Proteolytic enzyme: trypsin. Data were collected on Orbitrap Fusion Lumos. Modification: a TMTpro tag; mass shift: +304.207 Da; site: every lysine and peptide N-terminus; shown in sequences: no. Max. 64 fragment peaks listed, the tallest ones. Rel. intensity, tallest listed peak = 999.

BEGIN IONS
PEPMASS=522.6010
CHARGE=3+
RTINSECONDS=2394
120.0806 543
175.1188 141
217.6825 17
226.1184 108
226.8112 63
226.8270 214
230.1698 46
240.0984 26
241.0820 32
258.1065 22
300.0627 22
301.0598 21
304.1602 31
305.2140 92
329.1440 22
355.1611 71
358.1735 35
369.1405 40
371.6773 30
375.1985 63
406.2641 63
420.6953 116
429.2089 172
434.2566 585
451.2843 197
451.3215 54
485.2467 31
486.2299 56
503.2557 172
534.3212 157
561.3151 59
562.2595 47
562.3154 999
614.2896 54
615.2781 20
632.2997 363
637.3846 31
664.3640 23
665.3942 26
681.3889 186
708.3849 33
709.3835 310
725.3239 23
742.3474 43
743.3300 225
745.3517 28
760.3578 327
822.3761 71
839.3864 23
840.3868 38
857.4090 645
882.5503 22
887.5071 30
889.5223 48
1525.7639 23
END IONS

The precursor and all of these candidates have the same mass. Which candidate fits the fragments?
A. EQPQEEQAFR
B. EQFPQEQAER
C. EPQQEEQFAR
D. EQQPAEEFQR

Option B, EQFPQEQAER. How many b and y ions match? 3 for A, 11 for B, 2 for C and 3 for D.

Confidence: 0.99
Peak identities:
ion	m/z
F immonium	120.08
y1+	175.12
PQ internal	226.12
QE-H2O internal	240.10
QE internal	258.11
y2+	304.16
intact tag	305.21
EQA internal	329.14
PQE internal	355.16
y3-NH3+	358.17
y6-H2O++	371.68
y3+	375.20
a1+	406.26
y7-NH3++	420.70
y7++	429.21
b1+	434.26
y4-H2O+	485.25
y4-NH3+	486.23
y4+	503.26
a2+	534.32
b2+	562.32
y5-H2O+	614.29
y5-NH3+	615.28
y5+	632.30
a3+	681.39
b3+	709.38
y6-H2O+	742.35
y6-NH3+	743.33
y6+	760.36
y7-NH3+	840.39
y7+	857.41